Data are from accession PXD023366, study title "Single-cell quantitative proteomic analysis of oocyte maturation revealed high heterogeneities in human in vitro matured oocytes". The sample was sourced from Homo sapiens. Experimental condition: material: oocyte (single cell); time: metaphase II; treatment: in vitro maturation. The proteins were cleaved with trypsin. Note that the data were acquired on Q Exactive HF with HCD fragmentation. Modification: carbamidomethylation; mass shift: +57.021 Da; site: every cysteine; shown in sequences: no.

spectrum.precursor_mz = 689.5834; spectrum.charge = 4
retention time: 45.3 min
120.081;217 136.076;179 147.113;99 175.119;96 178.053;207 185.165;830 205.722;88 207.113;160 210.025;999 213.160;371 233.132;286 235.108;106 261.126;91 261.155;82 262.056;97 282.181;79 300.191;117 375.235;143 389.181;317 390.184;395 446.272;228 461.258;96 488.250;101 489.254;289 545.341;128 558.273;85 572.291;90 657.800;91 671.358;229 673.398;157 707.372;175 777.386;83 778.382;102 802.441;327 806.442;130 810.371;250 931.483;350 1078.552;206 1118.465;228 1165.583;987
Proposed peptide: LTHHMPLFYCLYENREEEFVK - 60%
Observed mass: 2754.304 Da
Peak identities: 120.08 is immonium F; 136.08 is immonium Y; 147.11 is y1; 461.26 is a4; 489.25 is b4